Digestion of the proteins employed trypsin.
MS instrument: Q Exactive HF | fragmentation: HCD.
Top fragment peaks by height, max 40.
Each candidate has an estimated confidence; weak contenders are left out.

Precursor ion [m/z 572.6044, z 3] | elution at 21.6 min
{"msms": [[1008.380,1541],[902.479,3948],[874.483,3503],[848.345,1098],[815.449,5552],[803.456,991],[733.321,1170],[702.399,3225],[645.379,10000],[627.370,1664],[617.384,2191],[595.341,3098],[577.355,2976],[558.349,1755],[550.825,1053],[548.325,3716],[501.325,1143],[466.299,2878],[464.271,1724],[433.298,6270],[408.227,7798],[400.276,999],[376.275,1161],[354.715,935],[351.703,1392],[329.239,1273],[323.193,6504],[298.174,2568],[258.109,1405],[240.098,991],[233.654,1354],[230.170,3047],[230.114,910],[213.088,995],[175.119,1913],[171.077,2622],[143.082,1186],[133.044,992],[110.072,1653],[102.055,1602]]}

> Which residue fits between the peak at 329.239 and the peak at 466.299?
The spacing of 137.060 matches histidine (H), whose residue mass is 137.059.

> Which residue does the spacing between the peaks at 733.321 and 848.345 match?
gap=115.024; residue=aspartate (D); residue mass=115.027

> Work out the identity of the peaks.
y1 +R 175.119, y5 733.321, y6 +D 848.345, y7 +C[Carbamidomethyl] 1008.380, b1 +[TMT6plex]-V 329.239, b2 +H 466.299, b2(2+) 233.654, b3 +E 595.341, b3(2+) 298.174, b4(2+) +L 354.715, E immonium 102.055, H immonium 110.072, C(cam) immonium 133.044, cleaved tag 230.170

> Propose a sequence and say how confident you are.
{"[TMT6plex]-VHELC[Carbamidomethyl]DNFC[Carbamidomethyl]HR": 0.99}